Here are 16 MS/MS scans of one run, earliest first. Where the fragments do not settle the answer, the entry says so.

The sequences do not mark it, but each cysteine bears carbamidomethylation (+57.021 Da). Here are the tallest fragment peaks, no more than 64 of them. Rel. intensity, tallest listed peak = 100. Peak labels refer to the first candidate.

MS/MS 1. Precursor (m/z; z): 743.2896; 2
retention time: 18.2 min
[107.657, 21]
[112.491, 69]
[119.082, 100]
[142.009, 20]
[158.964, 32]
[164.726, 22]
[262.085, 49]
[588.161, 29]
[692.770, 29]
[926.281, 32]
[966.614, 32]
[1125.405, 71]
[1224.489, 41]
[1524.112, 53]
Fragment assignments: no ion series assigned
Hits: unassigned

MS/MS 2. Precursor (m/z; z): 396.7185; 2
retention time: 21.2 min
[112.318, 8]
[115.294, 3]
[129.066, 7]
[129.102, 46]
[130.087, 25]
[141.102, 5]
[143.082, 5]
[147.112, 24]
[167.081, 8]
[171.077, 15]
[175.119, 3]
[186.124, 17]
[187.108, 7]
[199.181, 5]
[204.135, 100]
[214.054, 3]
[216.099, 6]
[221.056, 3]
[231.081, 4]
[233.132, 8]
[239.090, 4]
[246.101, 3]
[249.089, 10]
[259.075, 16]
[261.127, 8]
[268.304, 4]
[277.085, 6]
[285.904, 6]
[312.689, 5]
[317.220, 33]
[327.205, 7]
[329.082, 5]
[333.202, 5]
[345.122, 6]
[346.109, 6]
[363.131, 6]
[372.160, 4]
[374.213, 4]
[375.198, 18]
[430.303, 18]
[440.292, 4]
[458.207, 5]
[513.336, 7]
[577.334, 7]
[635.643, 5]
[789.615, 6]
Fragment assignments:
y(1)-H2O: 129.102
y(1)-NH3: 130.087
y(1): 147.112
y(2)-H2O: 186.124
y(2)-NH3: 187.108
y(2): 204.135
b(2): 216.099
int. TM[+15.9949]-H2O: 231.081
int. M[+15.9949]I-CO: 233.132
int. TM[+15.9949]: 249.089
int. M[+15.9949]I: 261.127
y(3): 317.220
b(3)-H2O: 345.122
b(3)-NH3: 346.109
b(3): 363.131
int. M[+15.9949]II: 374.213
y(4): 430.303
b(4)-H2O: 458.207
y(5)-CH4SO: 513.336
y(5): 577.334
Hits:
#1 NTM[+15.9949]IIGK (90%)
Bond coverage: 5 of 6 | Source protein: Glycine reductase complex protein GrdC (grdC, S6A7X5) | Residues: 449-455

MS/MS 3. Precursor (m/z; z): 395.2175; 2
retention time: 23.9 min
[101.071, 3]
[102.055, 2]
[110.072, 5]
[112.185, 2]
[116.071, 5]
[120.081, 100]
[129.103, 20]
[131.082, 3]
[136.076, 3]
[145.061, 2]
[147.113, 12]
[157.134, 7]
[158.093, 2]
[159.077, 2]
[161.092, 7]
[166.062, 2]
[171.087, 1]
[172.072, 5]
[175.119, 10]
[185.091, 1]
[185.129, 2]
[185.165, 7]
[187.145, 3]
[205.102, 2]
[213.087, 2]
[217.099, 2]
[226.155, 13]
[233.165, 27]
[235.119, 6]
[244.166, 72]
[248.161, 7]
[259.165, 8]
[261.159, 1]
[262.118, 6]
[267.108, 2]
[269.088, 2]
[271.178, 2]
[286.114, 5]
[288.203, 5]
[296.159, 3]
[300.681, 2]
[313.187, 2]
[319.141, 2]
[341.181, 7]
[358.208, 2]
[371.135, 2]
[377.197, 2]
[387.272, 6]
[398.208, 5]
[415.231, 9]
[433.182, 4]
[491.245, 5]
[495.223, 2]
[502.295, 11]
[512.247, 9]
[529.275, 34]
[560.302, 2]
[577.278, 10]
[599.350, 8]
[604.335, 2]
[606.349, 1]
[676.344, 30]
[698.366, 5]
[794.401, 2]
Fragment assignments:
immonium F: 120.081
y(1)-H2O: 129.103
y(1): 147.113
int. NG: 172.072
y(2)-H2O: 226.155
a(2): 233.165
y(2): 244.166
b(2): 261.159
int. FN: 262.118
int. NGN: 286.114
int. FNG: 319.141
y(3)-NH3: 341.181
y(3): 358.208
y(4)-NH3: 398.208
y(4): 415.231
int. FNGN: 433.182
y(5)-NH3: 512.247
y(5): 529.275
y(6): 676.344
Hits:
#1 LFNGNPK (98%)
Bond coverage: 6 of 6 | Source protein: Flagellar filament outer layer protein FlaA (TPE_2526, S6A1Z4) | Residues: 81-87

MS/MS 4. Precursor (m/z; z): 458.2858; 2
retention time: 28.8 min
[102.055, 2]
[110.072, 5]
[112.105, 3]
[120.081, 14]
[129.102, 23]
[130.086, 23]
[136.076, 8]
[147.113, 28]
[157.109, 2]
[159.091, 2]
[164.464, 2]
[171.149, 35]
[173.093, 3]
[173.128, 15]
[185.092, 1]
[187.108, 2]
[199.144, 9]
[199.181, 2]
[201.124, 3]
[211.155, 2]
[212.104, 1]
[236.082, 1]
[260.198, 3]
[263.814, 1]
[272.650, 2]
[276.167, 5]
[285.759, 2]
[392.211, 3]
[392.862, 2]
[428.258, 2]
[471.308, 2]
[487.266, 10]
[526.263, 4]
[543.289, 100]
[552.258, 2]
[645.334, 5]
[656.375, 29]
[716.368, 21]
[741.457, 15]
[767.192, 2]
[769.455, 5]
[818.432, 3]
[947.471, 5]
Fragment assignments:
y(1)-H2O: 129.102
y(1)-NH3: 130.086
y(1): 147.113
int. TA: 173.093
int. VT-CO: 173.128
int. VT: 201.124
y(2): 260.198
b(4): 428.258
b(5)-NH3: 526.263
b(5): 543.289
b(6): 656.375
y(7)-H2O: 741.457
b(7): 769.455
Hits:
#1 RVTADILK (70%)

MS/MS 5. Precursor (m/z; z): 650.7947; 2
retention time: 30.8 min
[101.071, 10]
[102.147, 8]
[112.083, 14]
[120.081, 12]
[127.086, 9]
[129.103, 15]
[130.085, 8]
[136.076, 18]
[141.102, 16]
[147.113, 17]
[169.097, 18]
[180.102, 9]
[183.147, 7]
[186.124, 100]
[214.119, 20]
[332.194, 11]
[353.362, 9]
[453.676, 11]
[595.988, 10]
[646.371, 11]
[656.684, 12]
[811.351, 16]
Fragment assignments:
immonium Q: 101.071
immonium F: 120.081
y(1)-H2O: 129.103
y(1)-NH3: 130.085
immonium Y: 136.076
y(1): 147.113
a(2): 186.124
b(2): 214.119
y(3): 332.194
y(7): 811.351
Hits:
#1 NVEFSYNDGQK (75%)

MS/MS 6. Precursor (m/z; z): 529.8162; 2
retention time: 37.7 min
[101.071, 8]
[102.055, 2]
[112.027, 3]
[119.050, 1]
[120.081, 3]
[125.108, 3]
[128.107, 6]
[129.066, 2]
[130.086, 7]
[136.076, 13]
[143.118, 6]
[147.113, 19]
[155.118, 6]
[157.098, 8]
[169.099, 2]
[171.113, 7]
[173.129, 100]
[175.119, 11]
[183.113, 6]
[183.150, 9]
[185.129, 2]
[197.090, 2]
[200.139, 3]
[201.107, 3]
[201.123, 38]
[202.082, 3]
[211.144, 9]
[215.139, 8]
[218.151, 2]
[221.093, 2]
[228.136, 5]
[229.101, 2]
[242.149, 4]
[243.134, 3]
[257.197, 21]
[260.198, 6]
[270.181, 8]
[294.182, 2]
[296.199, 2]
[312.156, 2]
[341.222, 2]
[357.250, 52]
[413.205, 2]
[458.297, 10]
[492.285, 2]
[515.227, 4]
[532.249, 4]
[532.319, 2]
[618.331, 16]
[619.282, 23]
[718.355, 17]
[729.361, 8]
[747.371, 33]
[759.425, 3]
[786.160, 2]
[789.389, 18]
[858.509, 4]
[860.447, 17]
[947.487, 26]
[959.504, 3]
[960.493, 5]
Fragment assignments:
y(1)-NH3: 130.086
y(1): 147.113
a(2): 173.129
b(2)-H2O: 183.113
y(2)-H2O: 200.139
b(2): 201.123
y(2): 218.151
y(5): 532.319
y(7): 759.425
y(8): 858.509
Hits:
#1 TVVNLSNIAK (70%)
Apparently also in the isolation window: LSIECTPLK (2+), giving y(2) 260.198, y(3) 357.250, y(4) 458.297, y(5) 618.331, y(6) 747.371, y(8) 947.487

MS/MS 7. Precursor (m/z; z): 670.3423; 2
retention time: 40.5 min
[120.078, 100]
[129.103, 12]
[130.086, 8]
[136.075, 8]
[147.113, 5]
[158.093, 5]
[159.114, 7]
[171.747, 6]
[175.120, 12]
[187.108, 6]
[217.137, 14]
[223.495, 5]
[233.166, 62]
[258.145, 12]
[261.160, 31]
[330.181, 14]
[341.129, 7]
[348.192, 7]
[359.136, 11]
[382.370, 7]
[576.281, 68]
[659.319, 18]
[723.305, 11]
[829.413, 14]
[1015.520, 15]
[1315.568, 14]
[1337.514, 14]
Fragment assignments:
immonium F: 120.078
y(1)-H2O: 129.103
y(1)-NH3: 130.086
y(1): 147.113
int. SV-CO: 159.114
int. SV: 187.108
a(2): 233.166
int. SVA: 258.145
b(2): 261.160
b(3)-H2O: 330.181
int. PCT-H2O: 341.129
b(3): 348.192
int. PCT: 359.136
y(5): 576.281
y(6)-CH4SO: 659.319
y(10)-CH4SO: 1015.520
Hits:
#1 IFSVAVM[+15.9949]PCTAK (90%)
Bond coverage: 4 of 11 | Source protein: Hydrogenase, Fe-only (TPE_0919, S5ZTE2) | Residues: 350-361

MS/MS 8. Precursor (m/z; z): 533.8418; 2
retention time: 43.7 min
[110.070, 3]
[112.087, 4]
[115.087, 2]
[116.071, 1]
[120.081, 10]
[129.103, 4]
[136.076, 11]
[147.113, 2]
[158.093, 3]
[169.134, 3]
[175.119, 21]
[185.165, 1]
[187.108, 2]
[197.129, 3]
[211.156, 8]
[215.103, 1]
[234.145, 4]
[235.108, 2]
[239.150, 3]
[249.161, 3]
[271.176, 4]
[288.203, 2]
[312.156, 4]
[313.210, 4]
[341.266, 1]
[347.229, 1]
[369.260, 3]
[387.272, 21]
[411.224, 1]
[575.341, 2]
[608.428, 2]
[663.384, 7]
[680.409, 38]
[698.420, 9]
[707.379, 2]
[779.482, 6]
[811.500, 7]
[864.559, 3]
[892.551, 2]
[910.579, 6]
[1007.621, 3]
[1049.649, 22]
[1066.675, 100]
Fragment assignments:
immonium R-NH3: 112.087
y(1)-NH3: 158.093
y(1): 175.119
y(2)-NH3: 271.176
y(2): 288.203
y(3)-H2O: 369.260
y(3): 387.272
int. PAIE: 411.224
b(6)-NH3: 663.384
b(6): 680.409
b(7): 779.482
p: 1066.675
Hits:
#1 IRPAIEVLR (55%)

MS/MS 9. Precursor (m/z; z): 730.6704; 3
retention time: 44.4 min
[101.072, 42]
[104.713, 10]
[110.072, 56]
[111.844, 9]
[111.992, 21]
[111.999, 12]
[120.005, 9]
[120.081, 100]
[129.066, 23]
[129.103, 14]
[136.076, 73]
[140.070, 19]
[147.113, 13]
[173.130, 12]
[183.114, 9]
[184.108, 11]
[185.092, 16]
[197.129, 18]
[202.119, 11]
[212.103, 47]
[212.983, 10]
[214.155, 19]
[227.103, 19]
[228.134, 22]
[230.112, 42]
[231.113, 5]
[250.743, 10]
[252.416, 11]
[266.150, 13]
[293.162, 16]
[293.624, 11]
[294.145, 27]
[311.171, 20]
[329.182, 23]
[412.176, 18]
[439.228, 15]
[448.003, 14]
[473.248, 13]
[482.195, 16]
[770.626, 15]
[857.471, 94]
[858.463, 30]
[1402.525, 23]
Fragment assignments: no ion series assigned
Hits: not identified

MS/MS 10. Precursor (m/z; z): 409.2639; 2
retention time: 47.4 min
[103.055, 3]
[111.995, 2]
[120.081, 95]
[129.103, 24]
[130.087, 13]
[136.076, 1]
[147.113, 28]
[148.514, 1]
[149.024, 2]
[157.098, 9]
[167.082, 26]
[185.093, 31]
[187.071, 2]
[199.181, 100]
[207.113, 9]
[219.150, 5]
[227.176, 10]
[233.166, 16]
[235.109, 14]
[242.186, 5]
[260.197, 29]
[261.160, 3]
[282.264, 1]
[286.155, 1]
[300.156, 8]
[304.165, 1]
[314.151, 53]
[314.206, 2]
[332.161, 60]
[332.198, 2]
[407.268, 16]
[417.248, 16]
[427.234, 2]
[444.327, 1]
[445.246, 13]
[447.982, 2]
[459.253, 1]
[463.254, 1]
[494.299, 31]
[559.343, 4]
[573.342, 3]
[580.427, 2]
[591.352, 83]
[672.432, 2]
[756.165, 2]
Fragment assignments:
immonium F: 120.081
y(1)-H2O: 129.103
y(1)-NH3: 130.087
y(1): 147.113
int. PS-CO: 157.098
int. PS-H2O: 167.082
int. PS: 185.093
a(2): 199.181
int. SF-CO: 207.113
b(2): 227.176
int. FL-CO: 233.166
int. SF: 235.109
y(2)-H2O: 242.186
y(2): 260.197
int. FL: 261.160
int. PSF-H2O: 314.151
int. PSF: 332.161
y(3): 407.268
int. LPSF: 445.246
y(4): 494.299
y(5)-H2O: 573.342
y(5): 591.352
Hits:
#1 LLPSFLK (85%)
Bond coverage: 5 of 6 | Source protein: V-type ATPase 116 kDa subunit (TPE_1796, S5ZVG0) | Residues: 404-410

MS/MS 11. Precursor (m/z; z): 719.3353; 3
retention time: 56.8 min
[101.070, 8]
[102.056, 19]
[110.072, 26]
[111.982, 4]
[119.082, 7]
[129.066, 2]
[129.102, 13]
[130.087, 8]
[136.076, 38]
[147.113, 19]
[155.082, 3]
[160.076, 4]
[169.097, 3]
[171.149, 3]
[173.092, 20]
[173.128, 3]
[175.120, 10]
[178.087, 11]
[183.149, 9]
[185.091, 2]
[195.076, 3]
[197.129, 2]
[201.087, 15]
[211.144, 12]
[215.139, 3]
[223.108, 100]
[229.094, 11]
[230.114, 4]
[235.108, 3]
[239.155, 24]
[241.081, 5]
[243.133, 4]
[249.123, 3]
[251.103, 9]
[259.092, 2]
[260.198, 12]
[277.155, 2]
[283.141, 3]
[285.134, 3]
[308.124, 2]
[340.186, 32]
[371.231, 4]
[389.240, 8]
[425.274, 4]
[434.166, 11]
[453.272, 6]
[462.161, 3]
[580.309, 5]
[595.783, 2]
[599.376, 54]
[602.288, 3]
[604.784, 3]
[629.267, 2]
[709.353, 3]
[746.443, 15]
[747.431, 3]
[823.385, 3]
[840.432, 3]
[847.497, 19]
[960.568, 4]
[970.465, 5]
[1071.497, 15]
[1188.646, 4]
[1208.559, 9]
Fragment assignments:
immonium Q: 101.070
immonium E: 102.056
immonium H: 110.072
immonium Y: 136.076
a(2): 173.092
y(1): 175.120
b(2): 201.087
y(4): 580.309
y(9)-H2O²⁺: 595.783
y(9)²⁺: 604.784
y(5): 709.353
y(6): 823.385
y(7): 970.465
y(8): 1071.497
y(9): 1208.559
Hits:
#1 AETQEELFHTFNELYER (95%)
Bond coverage: 8 of 16 | Source protein: Chromosomal replication initiator protein DnaA (dnaA, S6A7Q6) | Residues: 234-250
Apparently also in the isolation window: SYGGNLTFPLEIK (2+), giving y(1) 147.113, b(2) 251.103, y(2) 260.198, b(3) 308.124, y(3) 389.240, y(5) 599.376, y(6) 746.443, y(7) 847.497

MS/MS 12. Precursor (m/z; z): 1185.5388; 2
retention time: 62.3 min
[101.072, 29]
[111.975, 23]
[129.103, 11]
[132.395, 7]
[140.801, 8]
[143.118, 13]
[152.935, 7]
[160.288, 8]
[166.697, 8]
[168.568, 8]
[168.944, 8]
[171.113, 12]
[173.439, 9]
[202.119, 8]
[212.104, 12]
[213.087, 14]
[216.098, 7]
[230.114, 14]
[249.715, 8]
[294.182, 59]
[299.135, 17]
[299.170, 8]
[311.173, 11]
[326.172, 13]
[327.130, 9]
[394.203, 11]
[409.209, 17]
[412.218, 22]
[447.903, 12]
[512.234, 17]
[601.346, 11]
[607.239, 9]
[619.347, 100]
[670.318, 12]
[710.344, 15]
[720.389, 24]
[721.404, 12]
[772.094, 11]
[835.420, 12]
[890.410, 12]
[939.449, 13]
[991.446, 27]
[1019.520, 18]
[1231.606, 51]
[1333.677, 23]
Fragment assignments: no ion series assigned
Hits: unidentified
Seems to contain ions of: AVQTGGPSGGIITPDALDTPIDFK (2+), giving b(2) 171.113, y(2) 294.182, b(3) 299.170, y(3) 409.209, y(5) 619.347, y(6) 720.389, y(7) 835.420

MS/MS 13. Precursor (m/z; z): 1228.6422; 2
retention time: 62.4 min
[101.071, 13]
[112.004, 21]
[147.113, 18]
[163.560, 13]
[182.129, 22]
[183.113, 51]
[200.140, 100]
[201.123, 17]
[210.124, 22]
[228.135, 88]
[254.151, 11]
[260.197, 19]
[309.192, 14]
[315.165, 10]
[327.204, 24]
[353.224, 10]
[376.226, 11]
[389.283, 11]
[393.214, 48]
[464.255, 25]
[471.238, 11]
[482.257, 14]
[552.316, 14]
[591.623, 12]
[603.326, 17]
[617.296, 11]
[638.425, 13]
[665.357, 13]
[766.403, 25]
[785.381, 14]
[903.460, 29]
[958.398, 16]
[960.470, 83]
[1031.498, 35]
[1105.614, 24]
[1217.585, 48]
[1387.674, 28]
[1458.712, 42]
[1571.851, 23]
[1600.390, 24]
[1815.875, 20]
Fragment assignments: no ion series assigned
Hits: unidentified

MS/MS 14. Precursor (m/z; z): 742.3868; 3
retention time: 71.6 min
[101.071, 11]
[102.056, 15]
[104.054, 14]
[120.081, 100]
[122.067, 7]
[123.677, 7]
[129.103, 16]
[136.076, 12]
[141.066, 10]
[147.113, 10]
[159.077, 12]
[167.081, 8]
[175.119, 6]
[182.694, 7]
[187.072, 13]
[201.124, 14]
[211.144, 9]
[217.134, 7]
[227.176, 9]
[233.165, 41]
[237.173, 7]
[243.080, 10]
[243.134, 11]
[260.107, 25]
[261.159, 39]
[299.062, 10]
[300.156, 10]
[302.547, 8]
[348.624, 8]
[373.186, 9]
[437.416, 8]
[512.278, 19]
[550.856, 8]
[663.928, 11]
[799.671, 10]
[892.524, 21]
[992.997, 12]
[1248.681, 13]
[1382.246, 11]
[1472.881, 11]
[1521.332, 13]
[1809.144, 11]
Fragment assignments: no ion series assigned
Hits: no confident match

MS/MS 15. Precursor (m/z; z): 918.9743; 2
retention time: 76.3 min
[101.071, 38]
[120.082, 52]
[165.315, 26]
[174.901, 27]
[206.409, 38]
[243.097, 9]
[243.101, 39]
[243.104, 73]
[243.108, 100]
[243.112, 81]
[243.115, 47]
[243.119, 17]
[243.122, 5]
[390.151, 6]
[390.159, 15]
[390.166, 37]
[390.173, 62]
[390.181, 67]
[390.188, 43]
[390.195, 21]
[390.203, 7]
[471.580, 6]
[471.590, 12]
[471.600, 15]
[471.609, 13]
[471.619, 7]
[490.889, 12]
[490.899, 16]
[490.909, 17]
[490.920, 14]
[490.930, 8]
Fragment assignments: no ion series assigned
Hits: unknown

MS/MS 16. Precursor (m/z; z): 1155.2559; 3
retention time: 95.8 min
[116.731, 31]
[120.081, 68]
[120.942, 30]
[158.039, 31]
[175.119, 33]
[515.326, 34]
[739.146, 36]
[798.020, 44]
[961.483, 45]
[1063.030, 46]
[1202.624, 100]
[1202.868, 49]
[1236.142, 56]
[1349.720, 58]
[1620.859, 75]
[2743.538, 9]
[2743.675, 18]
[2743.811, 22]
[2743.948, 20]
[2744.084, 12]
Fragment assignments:
immonium F: 120.081
y(1): 175.119
y(4): 515.326
y(8): 961.483
y(10): 1202.624
y(11): 1349.720
Hits:
#1 GLNQASTNAQNGISFIQVAEAFLQETTDVIQR (60%)

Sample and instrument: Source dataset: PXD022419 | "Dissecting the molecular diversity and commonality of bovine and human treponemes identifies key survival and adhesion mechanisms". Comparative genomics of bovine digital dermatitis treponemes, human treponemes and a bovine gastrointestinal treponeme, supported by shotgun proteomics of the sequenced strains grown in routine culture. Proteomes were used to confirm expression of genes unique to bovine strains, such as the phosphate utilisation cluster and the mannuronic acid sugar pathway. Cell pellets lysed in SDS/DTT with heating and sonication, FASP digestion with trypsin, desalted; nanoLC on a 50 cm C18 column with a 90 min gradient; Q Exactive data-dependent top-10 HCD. The protease here was trypsin. Instrument for these spectra: Q Exactive.